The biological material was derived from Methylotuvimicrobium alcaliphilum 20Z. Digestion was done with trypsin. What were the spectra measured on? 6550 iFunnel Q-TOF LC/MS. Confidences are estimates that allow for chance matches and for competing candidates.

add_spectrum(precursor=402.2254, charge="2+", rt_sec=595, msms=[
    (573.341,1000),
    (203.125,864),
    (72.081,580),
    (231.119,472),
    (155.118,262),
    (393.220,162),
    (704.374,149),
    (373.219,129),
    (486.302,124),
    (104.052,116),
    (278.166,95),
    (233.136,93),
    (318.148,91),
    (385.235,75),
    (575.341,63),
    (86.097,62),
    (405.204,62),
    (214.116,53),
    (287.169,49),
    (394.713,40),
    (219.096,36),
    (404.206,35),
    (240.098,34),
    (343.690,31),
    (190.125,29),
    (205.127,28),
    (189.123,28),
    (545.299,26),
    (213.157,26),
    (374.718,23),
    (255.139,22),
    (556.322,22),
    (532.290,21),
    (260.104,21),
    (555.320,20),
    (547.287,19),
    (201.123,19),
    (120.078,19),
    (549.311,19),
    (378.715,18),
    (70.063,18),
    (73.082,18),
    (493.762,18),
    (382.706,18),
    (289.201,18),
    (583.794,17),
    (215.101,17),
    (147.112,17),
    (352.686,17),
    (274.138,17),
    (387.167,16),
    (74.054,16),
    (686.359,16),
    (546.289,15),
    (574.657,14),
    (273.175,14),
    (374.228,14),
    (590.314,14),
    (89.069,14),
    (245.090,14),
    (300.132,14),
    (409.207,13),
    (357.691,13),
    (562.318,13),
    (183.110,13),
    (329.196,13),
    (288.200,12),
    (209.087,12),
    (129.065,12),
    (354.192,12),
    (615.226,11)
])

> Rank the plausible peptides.
VMSITPR (confidence 98%)

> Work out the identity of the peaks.
70.06 is Imm-P, 72.08 is Imm-V, 86.10 is Imm-L/I, 104.05 is Imm-M, 201.12 is int. SI, 203.13 is a2, 231.12 is b2, 278.17 is y5-H2O++, 287.17 is y5++, 300.13 is b3-H2O, 318.15 is b3, 343.69 is y6-H2O++, 352.69 is y6++, 373.22 is y3, 393.22 is precursor-H2O++, 486.30 is y4, 532.29 is b5, 555.32 is y5-H2O, 573.34 is y5, 686.36 is y6-H2O, 704.37 is y6

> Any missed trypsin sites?
Missed cleavages: none.

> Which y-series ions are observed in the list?
y3, y4, y5 and y6.